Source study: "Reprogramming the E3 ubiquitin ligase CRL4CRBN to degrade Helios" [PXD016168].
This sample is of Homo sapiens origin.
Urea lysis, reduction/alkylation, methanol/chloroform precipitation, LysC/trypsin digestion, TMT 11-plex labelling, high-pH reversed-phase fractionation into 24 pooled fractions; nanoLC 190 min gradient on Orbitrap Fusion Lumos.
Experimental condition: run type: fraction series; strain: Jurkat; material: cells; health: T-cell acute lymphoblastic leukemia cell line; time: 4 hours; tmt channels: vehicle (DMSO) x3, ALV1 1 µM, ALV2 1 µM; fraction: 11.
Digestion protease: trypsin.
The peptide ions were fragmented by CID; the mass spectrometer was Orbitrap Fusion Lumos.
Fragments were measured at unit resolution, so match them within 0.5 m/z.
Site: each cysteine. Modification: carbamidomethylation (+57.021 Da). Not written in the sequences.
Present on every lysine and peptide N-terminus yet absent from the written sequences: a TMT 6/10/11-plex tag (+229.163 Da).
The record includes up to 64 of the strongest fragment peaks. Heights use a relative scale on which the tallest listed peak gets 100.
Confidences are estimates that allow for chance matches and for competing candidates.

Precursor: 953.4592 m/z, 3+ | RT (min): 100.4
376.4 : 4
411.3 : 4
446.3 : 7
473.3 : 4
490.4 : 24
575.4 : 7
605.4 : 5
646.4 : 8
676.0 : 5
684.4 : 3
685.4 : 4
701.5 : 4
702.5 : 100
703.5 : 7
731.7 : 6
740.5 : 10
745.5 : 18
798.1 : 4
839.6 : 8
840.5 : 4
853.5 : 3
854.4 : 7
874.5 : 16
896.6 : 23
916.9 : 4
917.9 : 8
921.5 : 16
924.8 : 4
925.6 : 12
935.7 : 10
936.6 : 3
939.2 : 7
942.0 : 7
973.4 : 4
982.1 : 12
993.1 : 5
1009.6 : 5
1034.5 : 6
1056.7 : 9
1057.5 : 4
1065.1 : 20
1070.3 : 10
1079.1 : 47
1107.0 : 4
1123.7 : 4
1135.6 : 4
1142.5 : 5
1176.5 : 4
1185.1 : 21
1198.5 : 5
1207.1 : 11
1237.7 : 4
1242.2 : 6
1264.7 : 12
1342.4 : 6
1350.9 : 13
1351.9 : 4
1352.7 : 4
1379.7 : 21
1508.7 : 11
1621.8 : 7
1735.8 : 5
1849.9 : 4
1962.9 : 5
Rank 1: TDEAVECTEDELNNLGHPDNK, 99%
Modified residues: only the fixed ones; Chemical formula: C112[13C]8H190N30[15N]2O46S; Matched intensity: 79%; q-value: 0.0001; Protein match: Mucosa-associated lymphoid tissue lymphoma translocation protein 1 (MALT1, Q9UDY8); Position in protein: 311-331; Observed mass: 2857.356 Da
Labelled peaks: y1+ (376.4), b2+ (446.3), y2-NH3+ (473.3), y2+ (490.4), b3+ (575.4), y3+ (605.4), b4+ (646.4), y10++ (676.0), y4-H2O+ (684.4), y4-NH3+ (685.4), y4+ (702.5), y4+ iso1 (703.5), y11++ (740.5), b5+ (745.5), y12++ (798.1), y5+ (839.6), y5+ iso1 (840.5), y13-H2O++ (853.5), b6+ (874.5), y6+ (896.6), b14++ (925.6), b15++ (982.1), y15++ (993.1), y7+ (1009.6), b7+ (1034.5), b17-H2O++ (1070.3), b17++ (1079.1), y17++ (1107.0), y8+ (1123.7), b8+ (1135.6), y18++ (1142.5), b19++ (1185.1), y19++ (1207.1), y9+ (1237.7), b20++ (1242.2), b9+ or y20++ (1264.7), y10+ (1350.9), y10+ iso1 (1351.9), b10+ (1379.7), b11+ (1508.7), b12+ (1621.8), b13+ (1735.8), b14+ (1849.9), b15+ (1962.9)